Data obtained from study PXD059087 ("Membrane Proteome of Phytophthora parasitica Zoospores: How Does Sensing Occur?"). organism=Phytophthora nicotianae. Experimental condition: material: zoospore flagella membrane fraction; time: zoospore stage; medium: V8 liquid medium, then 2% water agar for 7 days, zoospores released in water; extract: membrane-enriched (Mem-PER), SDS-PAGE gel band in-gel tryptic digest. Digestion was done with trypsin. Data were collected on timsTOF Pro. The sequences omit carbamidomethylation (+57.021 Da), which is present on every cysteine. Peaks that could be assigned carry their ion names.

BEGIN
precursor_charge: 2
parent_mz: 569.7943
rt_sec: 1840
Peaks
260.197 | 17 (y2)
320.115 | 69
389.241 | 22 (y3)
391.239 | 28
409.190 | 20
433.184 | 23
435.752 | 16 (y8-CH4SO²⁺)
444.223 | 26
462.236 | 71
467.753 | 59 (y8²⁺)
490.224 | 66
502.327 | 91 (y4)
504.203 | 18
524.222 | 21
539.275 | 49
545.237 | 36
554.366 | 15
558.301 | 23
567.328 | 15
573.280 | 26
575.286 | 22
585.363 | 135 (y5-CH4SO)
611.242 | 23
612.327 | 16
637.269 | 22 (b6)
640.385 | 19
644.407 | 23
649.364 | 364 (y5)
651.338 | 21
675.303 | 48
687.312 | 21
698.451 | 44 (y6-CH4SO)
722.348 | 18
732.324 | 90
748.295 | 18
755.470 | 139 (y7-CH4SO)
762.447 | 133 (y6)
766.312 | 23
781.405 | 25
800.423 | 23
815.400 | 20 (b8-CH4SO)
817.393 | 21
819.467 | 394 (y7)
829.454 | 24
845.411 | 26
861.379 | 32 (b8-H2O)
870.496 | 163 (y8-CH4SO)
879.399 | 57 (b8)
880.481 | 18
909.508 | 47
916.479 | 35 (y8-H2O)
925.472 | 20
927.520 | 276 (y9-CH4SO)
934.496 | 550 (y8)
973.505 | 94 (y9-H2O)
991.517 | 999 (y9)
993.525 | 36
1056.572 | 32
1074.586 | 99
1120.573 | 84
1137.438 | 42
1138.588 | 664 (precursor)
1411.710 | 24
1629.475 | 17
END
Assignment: FGDGLM[Oxidation]LELK (confidence 99%)
Modifications: oxidation on M6
Chemical formula: C51H83N11O16S
Monoisotopic mass: 1137.5740 Da
Precursor mass error: +0.0 ppm
Bonds covered: 8 of 9
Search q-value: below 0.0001
Measured neutral mass: 1137.574 Da